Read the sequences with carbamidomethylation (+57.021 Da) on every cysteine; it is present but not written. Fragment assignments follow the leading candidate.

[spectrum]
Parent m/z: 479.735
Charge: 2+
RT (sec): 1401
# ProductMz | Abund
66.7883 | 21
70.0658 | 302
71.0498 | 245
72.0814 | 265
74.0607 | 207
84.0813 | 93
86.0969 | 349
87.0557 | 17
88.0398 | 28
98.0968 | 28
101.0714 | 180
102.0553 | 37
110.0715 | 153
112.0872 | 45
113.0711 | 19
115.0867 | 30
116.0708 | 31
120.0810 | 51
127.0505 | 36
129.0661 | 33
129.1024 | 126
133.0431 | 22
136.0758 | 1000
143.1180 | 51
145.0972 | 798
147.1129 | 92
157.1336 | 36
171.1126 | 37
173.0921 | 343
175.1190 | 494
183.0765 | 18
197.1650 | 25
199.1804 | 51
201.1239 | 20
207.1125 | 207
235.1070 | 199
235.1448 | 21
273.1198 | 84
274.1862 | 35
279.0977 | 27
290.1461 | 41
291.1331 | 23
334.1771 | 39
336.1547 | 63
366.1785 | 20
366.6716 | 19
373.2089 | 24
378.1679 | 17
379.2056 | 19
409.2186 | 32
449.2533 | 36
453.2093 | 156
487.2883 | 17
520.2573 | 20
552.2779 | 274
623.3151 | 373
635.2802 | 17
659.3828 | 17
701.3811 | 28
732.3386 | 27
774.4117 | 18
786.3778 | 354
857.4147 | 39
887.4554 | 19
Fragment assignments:
mz,ion
175.1190,y1 +R
290.1461,y2 +D
453.2093,y3 +Y
552.2779,y4 +V
623.3151,y5 +A
786.3778,y6 +Y
857.4147,y7 +A
173.0921,b2 +TA
336.1547,b3 +Y
273.1198,y2-17
74.0607,a1
145.0972,a2
143.1180,AV-28 internal
171.1126,AV internal
207.1125,AY-28 internal
235.1070,AY internal
279.0977,YD internal
334.1771,YAV internal
378.1679,VYD internal
72.0814,Imm-V
88.0398,Imm-D
112.0872,Imm-R-17
136.0758,Imm-Y
Proposed sequence: TAYAVYDR
Probability: 99%
Bonds covered: 7 of 7; Protein match: Tenascin (TNC, A0A8I3NFV4); Observed mass: 957.455 Da; Residues the ladder does not order: none

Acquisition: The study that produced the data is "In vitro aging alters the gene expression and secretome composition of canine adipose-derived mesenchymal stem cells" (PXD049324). Organism(s): Canis lupus familiaris. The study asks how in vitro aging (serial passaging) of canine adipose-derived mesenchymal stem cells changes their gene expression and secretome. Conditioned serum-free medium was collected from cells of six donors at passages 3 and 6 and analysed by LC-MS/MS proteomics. Cleavage enzyme: trypsin. The instrument was Q Exactive Plus.